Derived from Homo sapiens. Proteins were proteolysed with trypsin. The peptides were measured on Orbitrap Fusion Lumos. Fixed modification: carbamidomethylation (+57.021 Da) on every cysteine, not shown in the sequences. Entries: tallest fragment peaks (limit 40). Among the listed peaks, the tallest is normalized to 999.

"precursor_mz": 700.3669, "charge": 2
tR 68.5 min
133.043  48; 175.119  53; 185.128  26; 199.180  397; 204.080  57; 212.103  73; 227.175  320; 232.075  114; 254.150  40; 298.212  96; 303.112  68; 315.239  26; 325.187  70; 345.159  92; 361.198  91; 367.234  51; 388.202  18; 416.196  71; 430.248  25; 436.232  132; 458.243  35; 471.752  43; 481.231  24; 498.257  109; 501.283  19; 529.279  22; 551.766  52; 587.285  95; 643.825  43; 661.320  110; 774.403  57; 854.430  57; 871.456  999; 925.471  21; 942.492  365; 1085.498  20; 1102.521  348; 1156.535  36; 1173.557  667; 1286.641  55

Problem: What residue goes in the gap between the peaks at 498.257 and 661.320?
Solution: The match is tyrosine (Y): gap 163.063, residue mass 163.063.

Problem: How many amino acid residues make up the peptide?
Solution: The peptide has 11 residues.

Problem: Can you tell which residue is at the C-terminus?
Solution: R, arginine.

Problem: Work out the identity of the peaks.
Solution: 175.12 y1 | 361.20 y2 | 498.26 y3 | 661.32 y4 | 774.40 y5 | 871.46 y6 | 436.23 y6++ | 942.49 y7 | 471.75 y7++ | 1102.52 y8 | 551.77 y8++ | 1173.56 y9 | 587.29 y9++ | 1286.64 y10 | 643.83 y10++ | 227.18 b2 | 298.21 b3 | 458.24 b4 | 529.28 b5 | 481.23 y3-NH3 | 854.43 y6-NH3 | 925.47 y7-NH3 | 1085.50 y8-NH3 | 1156.54 y9-NH3 | 199.18 a2 | 430.25 a4 | 501.28 a5 | 185.13 int. LA | 204.08 int. AC-CO | 232.08 int. AC | 303.11 int. ACA | 345.16 int. LAC | 416.20 int. LACA | 133.04 C(cam) immonium

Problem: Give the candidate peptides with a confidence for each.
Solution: ILACAPLYHWR (very strong, 99%)

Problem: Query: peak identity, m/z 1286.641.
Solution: The m/z 1286.641 peak is y10, meaning the last 10 residues (LACAPLYHWR), charge 1+.

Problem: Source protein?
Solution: Integrin alpha-V (ITGAV, P06756), residues 135 to 145.

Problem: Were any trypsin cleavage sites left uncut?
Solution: None present.

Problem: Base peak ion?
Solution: The ion observed at m/z 871.456 is y6. It represents the last 6 residues (PLYHWR), charge 1+.